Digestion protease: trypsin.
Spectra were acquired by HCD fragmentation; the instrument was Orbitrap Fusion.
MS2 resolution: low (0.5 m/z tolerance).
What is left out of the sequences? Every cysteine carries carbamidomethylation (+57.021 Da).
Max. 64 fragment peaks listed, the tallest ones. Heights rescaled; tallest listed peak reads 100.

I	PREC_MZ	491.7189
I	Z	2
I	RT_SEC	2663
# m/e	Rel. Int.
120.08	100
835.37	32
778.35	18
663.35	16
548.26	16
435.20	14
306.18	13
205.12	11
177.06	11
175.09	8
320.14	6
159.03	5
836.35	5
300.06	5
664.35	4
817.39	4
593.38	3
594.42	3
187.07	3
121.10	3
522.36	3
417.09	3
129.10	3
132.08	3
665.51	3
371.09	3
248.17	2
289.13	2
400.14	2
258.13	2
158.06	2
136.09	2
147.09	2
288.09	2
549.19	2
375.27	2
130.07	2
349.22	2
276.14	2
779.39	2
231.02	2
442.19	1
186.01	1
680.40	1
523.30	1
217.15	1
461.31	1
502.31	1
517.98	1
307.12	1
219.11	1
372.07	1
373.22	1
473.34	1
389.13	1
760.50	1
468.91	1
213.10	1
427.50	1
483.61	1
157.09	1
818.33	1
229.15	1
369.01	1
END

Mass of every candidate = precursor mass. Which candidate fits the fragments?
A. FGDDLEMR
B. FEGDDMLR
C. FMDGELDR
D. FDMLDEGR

A

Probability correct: 99%
Ions assigned:
m/z 158.06: y1-NH3
m/z 175.09: y1
m/z 177.06: a2
m/z 187.07: b2-H2O
m/z 205.12: b2
m/z 289.13: y2-NH3
m/z 306.18: y2
m/z 320.14: b3
m/z 435.20: y3 or b4
m/z 548.26: y4 or b5
m/z 663.35: y5
m/z 664.35: y5 isotope
m/z 778.35: y6
m/z 779.39: y6 isotope
m/z 817.39: y7-H2O
m/z 835.37: y7
m/z 836.35: y7 isotope